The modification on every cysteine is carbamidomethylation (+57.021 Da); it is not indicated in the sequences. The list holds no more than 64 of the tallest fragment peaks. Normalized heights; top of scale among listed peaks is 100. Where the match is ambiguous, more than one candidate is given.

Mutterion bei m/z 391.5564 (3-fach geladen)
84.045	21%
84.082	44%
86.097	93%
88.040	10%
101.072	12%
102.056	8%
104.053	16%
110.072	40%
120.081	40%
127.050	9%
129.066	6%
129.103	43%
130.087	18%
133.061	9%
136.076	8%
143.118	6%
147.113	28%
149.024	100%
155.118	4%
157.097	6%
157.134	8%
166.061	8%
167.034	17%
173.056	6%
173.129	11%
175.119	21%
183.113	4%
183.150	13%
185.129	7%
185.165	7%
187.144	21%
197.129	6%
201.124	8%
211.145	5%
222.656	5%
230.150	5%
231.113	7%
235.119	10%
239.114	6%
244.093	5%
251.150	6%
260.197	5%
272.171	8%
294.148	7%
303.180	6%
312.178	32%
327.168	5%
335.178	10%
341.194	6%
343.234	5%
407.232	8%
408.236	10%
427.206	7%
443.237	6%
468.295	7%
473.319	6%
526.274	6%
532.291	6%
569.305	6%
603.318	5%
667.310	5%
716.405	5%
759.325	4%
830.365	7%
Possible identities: {"VPHTVIVDHR": "70%"}
Precursor neutral mass: 1171.647 Da
Marked peaks:
mz,ion
175.119,y1
312.178,y2
427.206,y3
526.274,y4
197.129,b2
86.097,immonium L/I
88.040,immonium D
110.072,immonium H

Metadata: The biological source of the sample is Sparus aurata. Digestion was done with trypsin. Data were collected on Q Exactive.